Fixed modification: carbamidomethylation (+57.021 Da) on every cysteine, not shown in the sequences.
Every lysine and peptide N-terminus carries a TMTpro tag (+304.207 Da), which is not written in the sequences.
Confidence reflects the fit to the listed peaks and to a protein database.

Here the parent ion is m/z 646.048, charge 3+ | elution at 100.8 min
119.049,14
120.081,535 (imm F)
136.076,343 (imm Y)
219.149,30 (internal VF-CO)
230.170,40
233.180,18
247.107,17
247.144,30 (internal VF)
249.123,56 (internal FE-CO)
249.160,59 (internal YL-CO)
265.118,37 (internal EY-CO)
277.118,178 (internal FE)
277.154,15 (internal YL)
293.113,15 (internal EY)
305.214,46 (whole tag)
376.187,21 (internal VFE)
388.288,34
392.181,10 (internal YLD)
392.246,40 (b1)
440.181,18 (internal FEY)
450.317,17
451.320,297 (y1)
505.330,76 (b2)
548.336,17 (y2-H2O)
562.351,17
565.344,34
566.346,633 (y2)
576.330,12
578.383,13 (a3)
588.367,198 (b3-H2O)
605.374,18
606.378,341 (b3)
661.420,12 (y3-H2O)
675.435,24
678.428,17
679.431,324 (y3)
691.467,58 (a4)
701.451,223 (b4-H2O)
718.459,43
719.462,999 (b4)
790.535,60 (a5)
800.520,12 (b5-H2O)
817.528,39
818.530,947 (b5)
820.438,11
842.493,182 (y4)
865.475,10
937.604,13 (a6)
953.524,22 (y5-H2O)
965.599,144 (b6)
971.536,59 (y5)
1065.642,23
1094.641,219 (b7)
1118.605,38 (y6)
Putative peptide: SLTLVFEYLDK (99%)
Calculated mass: 1935.1214 Da | Bonds covered: 10 of 10 | Precursor neutral mass: 1935.122 Da | Order not fixed by the main ion series: none

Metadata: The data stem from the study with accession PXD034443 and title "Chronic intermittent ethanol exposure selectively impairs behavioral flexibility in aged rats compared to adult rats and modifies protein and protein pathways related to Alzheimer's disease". Sample species: Rattus norvegicus. The sample: material: hippocampus; time: young adult (8 weeks old at start); tmt mix: ethanol gavage and water gavage rats; fraction: 15. Digest: trypsin. Measured on Q Exactive HF.